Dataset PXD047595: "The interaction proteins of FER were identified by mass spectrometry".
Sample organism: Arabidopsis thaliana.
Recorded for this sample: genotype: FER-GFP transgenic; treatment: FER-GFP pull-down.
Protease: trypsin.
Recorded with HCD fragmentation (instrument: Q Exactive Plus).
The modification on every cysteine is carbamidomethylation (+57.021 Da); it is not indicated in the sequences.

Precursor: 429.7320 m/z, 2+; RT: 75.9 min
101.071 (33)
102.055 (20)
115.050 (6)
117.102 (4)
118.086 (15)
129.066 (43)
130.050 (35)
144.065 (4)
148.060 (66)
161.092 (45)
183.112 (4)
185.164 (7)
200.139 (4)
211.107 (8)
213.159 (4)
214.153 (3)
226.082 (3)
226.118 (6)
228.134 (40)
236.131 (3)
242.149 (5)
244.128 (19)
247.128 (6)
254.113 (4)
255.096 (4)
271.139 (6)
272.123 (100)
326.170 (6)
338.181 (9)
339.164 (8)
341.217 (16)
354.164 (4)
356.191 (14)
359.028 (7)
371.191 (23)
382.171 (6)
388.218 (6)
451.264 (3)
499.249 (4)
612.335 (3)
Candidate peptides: {"QIQELVE": "moderate, 80%", "QIEQLVE": "very weak, 10%"}
The peaks leave doubt about the order of one residue pair.
Measured neutral mass: 857.449 Da
Labelled peaks for the leading candidate: 101.071 = a1, 102.055 = immonium E, 130.050 = y1-H2O, 148.060 = y1, 214.153 = a2, 242.149 = b2, 247.128 = y2, 371.191 = int(IQE), 499.249 = b4, 612.335 = b5